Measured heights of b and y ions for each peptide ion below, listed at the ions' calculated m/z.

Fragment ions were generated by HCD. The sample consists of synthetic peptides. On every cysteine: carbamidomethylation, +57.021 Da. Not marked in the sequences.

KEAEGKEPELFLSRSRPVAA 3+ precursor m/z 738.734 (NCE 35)
• x=161.0921 y=3.5 <y2>
• x=258.1448 y=15.1 <b2>
• x=329.1819 y=7.0 <b3>
• x=357.2133 y=3.5 <y4>
• x=422.2434 y=3.5 <y8²⁺>
• x=458.2245 y=4.7 <b4>
• x=515.2460 y=12.8 <b5>
• x=600.3464 y=9.3 <y6>
• x=608.8617 y=26.7 <y11²⁺>
• x=643.3409 y=4.7 <b6>
• x=721.9094 y=100.0 <y13²⁺>
• x=756.4475 y=3.5 <y7>
• x=772.3835 y=3.5 <b7>
• x=786.4307 y=43.0 <y14²⁺>
• x=843.4796 y=9.3 <y8>
• x=850.4781 y=20.9 <y15²⁺>
• x=878.9888 y=82.6 <y16²⁺>
• x=943.5101 y=51.2 <y17²⁺>
• x=979.0287 y=80.2 <y18²⁺>
• x=1043.5500 y=51.2 <y19²⁺>

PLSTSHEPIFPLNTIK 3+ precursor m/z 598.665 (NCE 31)
• x=147.1128 y=30.0 <y1>
• x=211.1441 y=48.0 <b2>
• x=312.1610 y=31.0 <b6²⁺>
• x=343.2158 y=11.0 <y6²⁺>
• x=376.6823 y=49.0 <b7²⁺>
• x=416.7500 y=8.0 <y7²⁺>
• x=425.2087 y=36.0 <b8²⁺>
• x=481.7507 y=10.0 <b9²⁺>
• x=521.8184 y=35.0 <y9²⁺>
• x=623.3148 y=10.0 <b6>
• x=685.4243 y=100.0 <y6>
• x=752.3574 y=46.0 <b7>
• x=792.4250 y=57.0 <y14²⁺>
• x=832.4927 y=78.0 <y7>
• x=848.9670 y=31.0 <y15²⁺>
• x=945.5768 y=10.0 <y8>
• x=962.4942 y=13.0 <b9>
• x=1042.6295 y=81.0 <y9>
• x=1109.5626 y=9.0 <b10>
• x=1171.6721 y=11.0 <y10>

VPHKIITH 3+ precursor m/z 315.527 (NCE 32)
• x=156.0768 y=100.0 <y1>
• x=257.1244 y=57.0 <y2>
• x=370.2085 y=17.0 <y3>
• x=374.7269 y=29.0 <y6²⁺>
• x=483.2926 y=10.0 <y4>
• x=575.3664 y=4.0 <b5>
• x=611.3875 y=17.0 <y5>
• x=748.4464 y=4.0 <y6>

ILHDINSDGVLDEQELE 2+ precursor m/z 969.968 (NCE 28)
• x=148.0604 y=26.0 <y1>
• x=261.1445 y=49.0 <y2>
• x=364.2343 y=14.0 <b3>
• x=390.1871 y=10.0 <y3>
• x=479.2613 y=19.0 <b4>
• x=483.2380 y=5.0 <b9²⁺>
• x=518.2457 y=12.0 <y4>
• x=532.7722 y=9.0 <b10²⁺>
• x=589.3142 y=7.0 <b11²⁺>
• x=592.3453 y=27.0 <b5>
• x=646.8277 y=21.0 <b12²⁺>
• x=706.3882 y=24.0 <b6>
• x=711.3490 y=20.0 <b13²⁺>
• x=762.3152 y=4.0 <y6>
• x=775.3783 y=24.0 <b14²⁺>
• x=793.4203 y=14.0 <b7>
• x=839.8996 y=66.0 <b15²⁺>
• x=875.3993 y=11.0 <y7>
• x=896.4416 y=6.0 <b16²⁺>
• x=908.4472 y=31.0 <b8>
• x=965.4687 y=25.0 <b9>
• x=1031.4891 y=2.0 <y9>
• x=1064.5371 y=100.0 <b10>
• x=1177.6212 y=68.0 <b11>
• x=1233.5481 y=2.0 <y11>
• x=1292.6481 y=34.0 <b12>
• x=1421.6907 y=31.0 <b13>
• x=1549.7493 y=18.0 <b14>
• x=1678.7919 y=17.0 <b15>

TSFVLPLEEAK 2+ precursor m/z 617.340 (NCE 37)
• x=147.1128 y=5.0 <y1>
• x=189.0870 y=16.0 <b2>
• x=218.1499 y=12.0 <y2>
• x=336.1554 y=23.0 <b3>
• x=343.6896 y=6.0 <y6²⁺>
• x=347.1925 y=12.0 <y3>
• x=400.2316 y=1.0 <y7²⁺>
• x=435.2238 y=6.0 <b4>
• x=476.2351 y=19.0 <y4>
• x=589.3192 y=10.0 <y5>
• x=686.3719 y=100.0 <y6>
• x=799.4560 y=40.0 <y7>
• x=898.5244 y=13.0 <y8>
• x=1045.5928 y=5.0 <y9>
• x=1132.6249 y=1.0 <y10>

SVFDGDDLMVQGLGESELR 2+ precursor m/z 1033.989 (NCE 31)
• x=175.1190 y=21.0 <y1>
• x=187.1077 y=25.0 <b2>
• x=288.2030 y=31.0 <y2>
• x=417.2456 y=8.0 <y3>
• x=504.2776 y=26.0 <y4>
• x=633.3203 y=8.0 <y5>
• x=690.3417 y=65.0 <y6>
• x=736.2784 y=6.0 <b7>
• x=803.4258 y=16.0 <y7>
• x=849.3625 y=8.0 <b8>
• x=860.4472 y=100.0 <y8>
• x=980.4030 y=8.0 <b9>
• x=988.5058 y=96.0 <y9>
• x=1087.5742 y=96.0 <y10>
• x=1218.6147 y=75.0 <y11>
• x=1331.6987 y=20.0 <y12>
• x=1446.7257 y=14.0 <y13>
• x=1561.7527 y=8.0 <y14>
• x=1618.7742 y=19.0 <y15>
• x=1733.8010 y=14.0 <y16>

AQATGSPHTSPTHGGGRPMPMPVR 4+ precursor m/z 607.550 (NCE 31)
• x=175.1190 y=16.0 <y1>
• x=200.1030 y=60.0 <b2>
• x=271.1401 y=14.0 <b3>
• x=414.2169 y=2.0 <y7²⁺>
• x=431.2219 y=7.0 <y12³⁺>
• x=497.2553 y=3.0 <y14³⁺>
• x=526.2660 y=3.0 <y15³⁺>
• x=559.9486 y=4.0 <y16³⁺>
• x=577.7997 y=15.0 <y11²⁺>
• x=605.6349 y=11.0 <y17³⁺>
• x=637.9858 y=46.0 <y18³⁺>
• x=646.3292 y=8.0 <y12²⁺>
• x=666.9965 y=7.0 <y19³⁺>
• x=686.0037 y=18.0 <y20³⁺>
• x=696.8530 y=4.0 <y13²⁺>
• x=719.6862 y=43.0 <y21³⁺>
• x=743.3652 y=100.0 <y22³⁺>
• x=745.3794 y=28.0 <y14²⁺>
• x=788.8954 y=24.0 <y15²⁺>
• x=827.4266 y=7.0 <y7>
• x=839.4193 y=43.0 <y16²⁺>
• x=907.9487 y=11.0 <y17²⁺>
• x=956.4751 y=17.0 <y18²⁺>
• x=1028.5018 y=3.0 <y20²⁺>
• x=1028.9756 y=6.0 <b21²⁺>

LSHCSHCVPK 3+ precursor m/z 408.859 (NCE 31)
• x=147.1128 y=24.0 <y1>
• x=201.1234 y=7.0 <b2>
• x=244.1656 y=100.0 <y2>
• x=320.6654 y=3.0 <y5²⁺>
• x=338.1823 y=4.0 <b3>
• x=343.2340 y=6.0 <y3>
• x=361.6556 y=6.0 <b6²⁺>
• x=364.1814 y=2.0 <y6²⁺>
• x=441.6709 y=21.0 <b7²⁺>
• x=444.1967 y=8.0 <y7²⁺>
• x=491.2051 y=4.0 <b8²⁺>
• x=503.2646 y=10.0 <y4>
• x=512.7262 y=14.0 <y8²⁺>
• x=556.2422 y=16.0 <y9²⁺>
• x=640.3235 y=4.0 <y5>
• x=722.3039 y=5.0 <b6>
• x=727.3556 y=7.0 <y6>
• x=882.3345 y=3.0 <b7>
• x=887.3862 y=16.0 <y7>

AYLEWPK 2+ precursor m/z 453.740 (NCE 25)
• x=147.1128 y=4.0 <y1>
• x=235.1077 y=32.0 <b2>
• x=244.1656 y=22.0 <y2>
• x=336.6894 y=4.0 <y5²⁺>
• x=348.1918 y=3.0 <b3>
• x=418.2211 y=8.0 <y6²⁺>
• x=430.2449 y=13.0 <y3>
• x=559.2875 y=24.0 <y4>
• x=672.3715 y=100.0 <y5>
• x=835.4349 y=9.0 <y6>

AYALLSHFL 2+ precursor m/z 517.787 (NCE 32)
• x=132.1019 y=6.0 <y1>
• x=235.1077 y=100.0 <b2>
• x=279.1703 y=8.0 <y2>
• x=306.1448 y=53.0 <b3>
• x=308.6763 y=2.0 <y5²⁺>
• x=416.2292 y=42.0 <y3>
• x=419.2289 y=5.0 <b4>
• x=503.2613 y=40.0 <y4>
• x=616.3453 y=40.0 <y5>
• x=729.4294 y=35.0 <y6>
• x=800.4665 y=65.0 <y7>
• x=963.5298 y=4.0 <y8>

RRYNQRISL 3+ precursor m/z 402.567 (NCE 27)
• x=132.1019 y=83.9 <y1>
• x=157.1084 y=22.6 <b2²⁺>
• x=219.1339 y=100.0 <y2>
• x=238.6400 y=3.2 <b3²⁺>
• x=295.6615 y=22.6 <b4²⁺>
• x=359.6908 y=25.8 <b5²⁺>
• x=437.7414 y=19.4 <b6²⁺>
• x=476.2728 y=6.5 <b3>
• x=488.3191 y=19.4 <y4>
• x=494.2834 y=9.7 <b7²⁺>
• x=525.2961 y=12.9 <y8²⁺>
• x=616.3777 y=22.6 <y5>
• x=718.3743 y=6.5 <b5>
• x=730.4206 y=16.1 <y6>
• x=893.4839 y=9.7 <y7>

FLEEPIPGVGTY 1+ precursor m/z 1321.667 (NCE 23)
• x=519.2449 y=2.0 <b4>
• x=593.2930 y=100.0 <y6>
• x=616.2977 y=2.0 <b5>
• x=729.3818 y=12.0 <b6>
• x=803.4298 y=19.0 <y8>
• x=826.4345 y=1.0 <b7>
• x=883.4560 y=2.0 <b8>
• x=932.4724 y=5.0 <y9>
• x=982.5244 y=31.0 <b9>
• x=1039.5459 y=3.0 <b10>
• x=1061.5150 y=2.0 <y10>
• x=1140.5935 y=7.0 <b11>

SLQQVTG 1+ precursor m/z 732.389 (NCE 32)
• x=177.0870 y=22.0 <y2>
• x=201.1234 y=59.0 <b2>
• x=329.1819 y=90.0 <b3>
• x=404.2140 y=10.0 <y4>
• x=457.2405 y=100.0 <b4>
• x=556.3090 y=32.0 <b5>
• x=657.3566 y=7.0 <b6>

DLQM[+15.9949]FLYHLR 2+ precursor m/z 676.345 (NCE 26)
• x=175.1190 y=31.0 <y1>
• x=229.1183 y=30.0 <b2>
• x=288.2030 y=35.0 <y2>
• x=357.1768 y=42.0 <b3>
• x=425.2619 y=67.0 <y3>
• x=498.2602 y=17.0 <y7²⁺>
• x=504.2122 y=38.0 <b4>
• x=562.2895 y=72.0 <y8²⁺>
• x=588.3253 y=100.0 <y4>
• x=618.8315 y=38.0 <y9²⁺>
• x=651.2807 y=27.0 <b5>
• x=701.4093 y=61.0 <y5>
• x=764.3647 y=20.0 <b6>
• x=848.4777 y=85.0 <y6>
• x=927.4280 y=9.0 <b7>
• x=995.5131 y=80.0 <y7>
• x=1064.4869 y=14.0 <b8>
• x=1123.5717 y=23.0 <y8>
• x=1177.5710 y=14.0 <b9>